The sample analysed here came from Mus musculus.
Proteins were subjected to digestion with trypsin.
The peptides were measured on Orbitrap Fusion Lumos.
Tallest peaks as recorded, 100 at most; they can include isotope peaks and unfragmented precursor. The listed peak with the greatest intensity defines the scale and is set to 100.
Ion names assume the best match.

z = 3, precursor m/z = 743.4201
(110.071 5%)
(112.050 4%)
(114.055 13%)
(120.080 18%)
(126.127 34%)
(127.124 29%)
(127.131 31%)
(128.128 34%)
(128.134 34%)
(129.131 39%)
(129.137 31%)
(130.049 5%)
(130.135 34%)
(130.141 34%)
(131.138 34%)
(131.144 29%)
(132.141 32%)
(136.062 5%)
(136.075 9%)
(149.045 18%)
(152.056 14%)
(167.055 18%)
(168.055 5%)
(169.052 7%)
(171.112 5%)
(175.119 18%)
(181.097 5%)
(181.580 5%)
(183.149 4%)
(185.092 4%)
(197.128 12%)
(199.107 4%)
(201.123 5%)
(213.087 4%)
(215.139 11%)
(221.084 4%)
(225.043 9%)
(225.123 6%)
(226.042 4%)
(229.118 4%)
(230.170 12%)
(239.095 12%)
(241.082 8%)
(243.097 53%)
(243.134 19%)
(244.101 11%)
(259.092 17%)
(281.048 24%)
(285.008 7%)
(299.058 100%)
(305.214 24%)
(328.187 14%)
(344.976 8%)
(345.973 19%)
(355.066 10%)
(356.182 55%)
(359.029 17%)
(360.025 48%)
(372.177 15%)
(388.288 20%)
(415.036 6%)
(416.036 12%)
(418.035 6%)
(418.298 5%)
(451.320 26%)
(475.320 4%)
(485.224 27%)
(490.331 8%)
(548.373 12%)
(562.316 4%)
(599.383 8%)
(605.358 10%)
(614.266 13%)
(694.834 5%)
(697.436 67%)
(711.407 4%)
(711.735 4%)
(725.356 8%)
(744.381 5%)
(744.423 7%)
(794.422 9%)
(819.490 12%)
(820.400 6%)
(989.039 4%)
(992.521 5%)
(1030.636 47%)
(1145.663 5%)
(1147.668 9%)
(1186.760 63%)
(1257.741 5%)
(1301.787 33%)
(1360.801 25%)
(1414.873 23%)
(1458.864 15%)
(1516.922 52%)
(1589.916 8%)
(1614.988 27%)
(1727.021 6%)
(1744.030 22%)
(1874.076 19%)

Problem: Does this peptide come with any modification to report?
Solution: Yes, modified as follows: acetylation on the N-terminus and a TMTpro tag on K11.

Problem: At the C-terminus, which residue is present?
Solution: Arginine (R)

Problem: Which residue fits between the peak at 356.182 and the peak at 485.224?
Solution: A difference of 129.042 is observed; it matches glutamate (E), residue mass 129.043.

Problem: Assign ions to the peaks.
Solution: 175.12 = y1 +R | 697.44 = y6 | 1186.76 = y8 +GK(+304.21) | 1301.79 = y9 +D | 1414.87 = y10 +L | 1614.99 = y12 +VT | 1744.03 = y13 +E | 114.06 = b1 +(+42.01)-A | 243.10 = b2 +E | 356.18 = b3 +L | 485.22 = b4 +E | 614.27 = b5 +E | 328.19 = a3 | 372.18 = int ELE | 605.36 = int DGK(+304.21) | 305.21 = cleaved tag | 126.13 = tag reporter | 127.12 = tag reporter | 127.13 = tag reporter | 128.13 = tag reporter | 128.13 = tag reporter | 129.13 = tag reporter | 129.14 = tag reporter | 130.14 = tag reporter | 130.14 = tag reporter | 131.14 = tag reporter | 131.14 = tag reporter | 132.14 = tag reporter | 244.10 = b2+i

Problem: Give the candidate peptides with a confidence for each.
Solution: (+42.01)-AELEEVTLDGK(+304.21)PLQALR - near certain, 99%

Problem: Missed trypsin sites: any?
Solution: No site was missed.

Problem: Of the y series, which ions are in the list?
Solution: y1, y6, y8, y9, y10, y12 and y13.